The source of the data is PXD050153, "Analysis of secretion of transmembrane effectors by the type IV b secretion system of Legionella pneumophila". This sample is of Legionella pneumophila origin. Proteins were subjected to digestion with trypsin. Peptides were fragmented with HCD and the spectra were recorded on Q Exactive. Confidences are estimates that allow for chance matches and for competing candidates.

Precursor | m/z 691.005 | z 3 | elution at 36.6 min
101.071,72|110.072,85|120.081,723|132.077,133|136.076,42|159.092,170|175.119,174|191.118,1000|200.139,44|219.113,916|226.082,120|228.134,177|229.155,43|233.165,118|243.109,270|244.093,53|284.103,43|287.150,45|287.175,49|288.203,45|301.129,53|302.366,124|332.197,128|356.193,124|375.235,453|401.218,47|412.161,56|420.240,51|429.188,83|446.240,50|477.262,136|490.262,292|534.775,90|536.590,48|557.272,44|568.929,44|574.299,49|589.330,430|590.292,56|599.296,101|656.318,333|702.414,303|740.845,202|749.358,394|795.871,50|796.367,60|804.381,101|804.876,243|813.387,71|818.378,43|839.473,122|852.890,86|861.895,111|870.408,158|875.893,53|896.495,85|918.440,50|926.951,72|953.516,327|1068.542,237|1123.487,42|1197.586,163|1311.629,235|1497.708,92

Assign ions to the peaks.
mz,ion
191.12,a2
219.11,b2
120.08,F immonium
375.24,y3
589.33,y5
749.36,y13++
656.32,y12++
953.52,y9
702.41,y6
490.26,y4
243.11,internal NQ
804.88,y14-NH3++
1068.54,y10
1311.63,y12
740.85,y13-NH3++
228.13,internal IN
175.12,y1
159.09,W immonium
1197.59,y11
870.41,y15++
477.26,y9++
332.20,b3
356.19,internal INQ
839.47,y7
226.08,internal NE-H2O
861.90,y15-NH3++
599.30,y11++
804.38,y14-H2O++
1497.71,y13
534.78,y10++
110.07,H immonium
896.50,y8
429.19,internal NQW
101.07,Q immonium
926.95,y16++
813.39,y14++
590.29,y11-H2O++
244.09,internal NE
301.13,internal WN
420.24,y7++
446.24,b4
918.44,y16-NH3++
574.30,b5
288.20,y2
557.27,b5-NH3
200.14,internal IN-CO

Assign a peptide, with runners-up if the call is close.
1. AFINQWNEDGGHIVDSLR [0.99]